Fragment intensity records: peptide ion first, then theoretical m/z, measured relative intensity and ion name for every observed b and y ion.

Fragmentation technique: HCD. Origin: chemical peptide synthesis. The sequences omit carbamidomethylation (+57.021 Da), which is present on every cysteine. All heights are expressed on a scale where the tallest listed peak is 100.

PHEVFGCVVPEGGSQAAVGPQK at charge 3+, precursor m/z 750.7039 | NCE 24
147.11 4 y1+
235.12 2 b2+
372.22 3 y3+
414.18 12 b7++
429.25 11 y4+
463.23 3 b4+
463.71 20 b8++
513.25 8 b9++
528.31 4 y5+
599.35 4 y6+
610.30 4 b5+
613.31 100 y13++
662.85 6 y14++
667.32 5 b6+
670.39 5 y7+
826.38 4 b16++
827.35 18 b7+
861.90 4 b17++
911.43 3 b18++
926.42 38 b8+
942.50 5 y10+
999.52 8 y11+
1025.49 47 b9+
1128.56 7 y12+
1225.62 60 y13+

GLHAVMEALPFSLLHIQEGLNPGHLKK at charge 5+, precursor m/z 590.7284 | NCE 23
147.11 1 y1+
171.11 1 b2+
275.21 1 y2+
305.16 1 b6++
308.17 1 b3+
340.22 1 y6++
369.68 1 b7++
379.21 1 b4+
388.29 1 y3+
397.24 1 y7++
405.20 12 b8++
445.26 1 y12+++
461.74 7 b9++
478.28 2 b5+
482.29 1 y9++
510.27 1 b10++
525.35 1 y4+
528.64 1 y14+++
546.81 1 y10++
566.33 1 y15+++
577.32 1 b16+++
595.34 5 y16+++
609.32 1 b6+
610.84 1 y11++
644.37 5 y17+++
667.38 1 y12++
676.72 100 y18+++
679.42 2 y6+
714.41 1 y19+++
735.91 1 y13++
738.09 1 y20+++
738.36 3 b7+
792.45 1 y14++
793.47 1 y7+
809.40 24 b8+
849.00 1 y15++
892.51 3 y16++
922.48 8 b9+
966.05 1 y17++
1014.57 1 y18++
1220.67 1 y11+

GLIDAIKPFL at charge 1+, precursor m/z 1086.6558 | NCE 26
171.11 1 b2+
284.20 3 b3+
376.22 6 y3+
399.22 7 b4+
470.26 100 b5+
504.32 42 y4+
583.34 77 b6+
617.40 5 y5+
688.44 7 y6+
711.44 11 b7+
803.47 3 y7+
808.49 6 b8+
916.55 2 y8+
955.56 9 b9+
1029.63 1 y9+

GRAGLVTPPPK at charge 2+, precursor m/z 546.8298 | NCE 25
147.11 2 y1+
214.13 3 b2+
244.17 8 y2+
319.70 1 y6++
328.20 4 b7++
341.22 30 y3+
376.72 23 b8++
425.25 30 b9++
438.27 94 y4+
455.27 1 b5+
473.78 5 b10++
539.32 11 y5+
554.34 11 b6+
638.39 4 y6+
655.39 100 b7+
752.44 5 b8+
808.49 1 y8+
849.49 3 b9+
879.53 6 y9+

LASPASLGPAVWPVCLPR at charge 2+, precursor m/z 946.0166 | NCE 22
175.12 7 y1+
272.17 22 y2+
385.26 8 y3+
440.25 12 b5+
527.28 16 b6+
545.29 12 y4+
640.37 51 b7+
697.39 46 b8+
741.41 90 y6+
810.44 70 y15++
853.96 33 y16++
927.49 91 y7+
964.55 50 b11+
1150.63 33 b12+
1194.65 66 y10+
1251.67 100 y11+
1364.75 16 y12+
1451.78 8 y13+

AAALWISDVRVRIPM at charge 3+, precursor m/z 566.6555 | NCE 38
143.08 38 b2+
150.06 5 y1+
214.12 33 b3+
247.11 16 y2+
327.20 3 b4+
435.77 64 y7++
536.80 12 y9++
593.34 44 y10++
615.36 2 y5+
686.38 100 y11++
742.92 33 y12++
778.44 46 y13++
813.96 7 y14++
1072.59 2 y9+

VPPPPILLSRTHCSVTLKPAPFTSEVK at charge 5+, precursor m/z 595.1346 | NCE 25
147.11 9 y1+
197.13 100 b2+
246.18 31 y2+
294.18 4 b3+
391.23 2 b4+
404.22 25 y7++
462.26 3 y4+
488.26 26 y9++
490.27 2 b13+++
519.29 7 b14+++
552.31 7 b15+++
552.31 7 y10++
555.30 9 y15+++
563.30 7 y5+
608.85 2 y11++
654.89 1 b12++
659.37 10 y12++
666.38 3 b18+++
708.91 6 y13++
710.37 4 y6+
714.45 2 b7+
715.71 9 y19+++
752.42 4 y14++
753.40 15 y20+++
791.10 6 y21+++
807.42 17 y7+
827.96 3 b15++
828.79 2 y22+++
832.44 2 y15++
837.47 6 b23+++
861.14 17 y23+++
878.46 3 y8+
878.48 3 b16++
893.49 6 y24+++
975.51 18 y9+

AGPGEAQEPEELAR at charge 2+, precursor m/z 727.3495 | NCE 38
129.07 27 b2+
175.12 97 y1+
226.12 84 b3+
283.14 31 b4+
488.28 19 y4+
663.32 38 y12++
714.38 100 y6+
843.42 42 y7+
971.48 30 y8+
1042.52 68 y9+
1171.56 20 y10+
1228.58 32 y11+

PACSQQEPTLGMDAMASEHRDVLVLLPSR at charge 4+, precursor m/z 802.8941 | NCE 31
169.10 26 b2+
175.12 38 y1+
329.13 17 b3+
359.20 17 y3+
472.29 10 y4+
544.22 17 b5+
585.37 17 y5+
652.89 14 y11++
672.28 27 b6+
684.44 12 y6+
760.93 22 y13++
796.45 58 y14++
801.32 58 b7+
861.97 32 y15++
897.49 51 y16++
955.00 54 y17++
999.42 17 b9+
1020.52 32 y18++
1049.03 100 y19++
1105.57 26 y20++
1156.10 26 y21++
1204.62 33 y22++
1312.60 8 b24++

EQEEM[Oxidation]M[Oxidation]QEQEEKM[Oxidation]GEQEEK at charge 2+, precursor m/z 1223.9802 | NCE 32
147.11 21 y1+
258.11 62 b2+
276.16 32 y2+
405.20 23 y3+
533.26 33 y4+
719.32 100 y6+
866.36 38 y7+
994.45 67 y8+
1123.49 22 y9+